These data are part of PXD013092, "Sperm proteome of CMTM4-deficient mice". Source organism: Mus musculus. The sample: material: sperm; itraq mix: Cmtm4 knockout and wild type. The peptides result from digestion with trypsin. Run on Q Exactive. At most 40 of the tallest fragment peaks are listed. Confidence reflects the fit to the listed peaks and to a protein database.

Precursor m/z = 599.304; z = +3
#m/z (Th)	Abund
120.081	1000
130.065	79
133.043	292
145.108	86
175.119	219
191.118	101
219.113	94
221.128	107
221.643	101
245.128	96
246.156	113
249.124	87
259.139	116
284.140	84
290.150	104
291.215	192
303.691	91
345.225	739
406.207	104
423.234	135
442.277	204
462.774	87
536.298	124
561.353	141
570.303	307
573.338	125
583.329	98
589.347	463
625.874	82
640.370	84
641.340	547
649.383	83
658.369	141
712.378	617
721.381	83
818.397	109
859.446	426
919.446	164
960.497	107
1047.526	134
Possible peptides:
1. (itraq4)-TVPFC(cam)STFAAFFTR [high]
PTMs: an iTRAQ 4-plex tag on the N-terminus and carbamidomethylation on C5
Molecular formula: C82[13C]3H122N19[15N]O21S
Theoretical neutral mass: 1794.8885 Da
Intensity explained: 82%
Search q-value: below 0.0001
Protein's organism: Mus musculus
Measured neutral mass: 1794.890 Da
Stretches of unproven order: F12-T13
Fragment matches: 120.081 = imm(F) | 133.043 = imm(C(cam)) | 145.108 = intact tag | 175.119 = y1+ | 191.118 = FA-CO internal | 219.113 = FA internal | 221.128 = TF-CO internal | 245.128 = PF internal | 246.156 = b1+ | 249.124 = TF internal | 259.139 = y2-NH3+ | 290.150 = FAA internal | 345.225 = b2+ | 406.207 = y3-NH3+ | 423.234 = y3+ | 442.277 = b3+ | 561.353 = a4+ | 570.303 = y4+ | 589.347 = b4+ | 641.340 = y5+ | 712.378 = y6+ | 818.397 = b6-H2O+ | 859.446 = y7+ | 919.446 = b7-H2O+ | 960.497 = y8+ | 1047.526 = y9+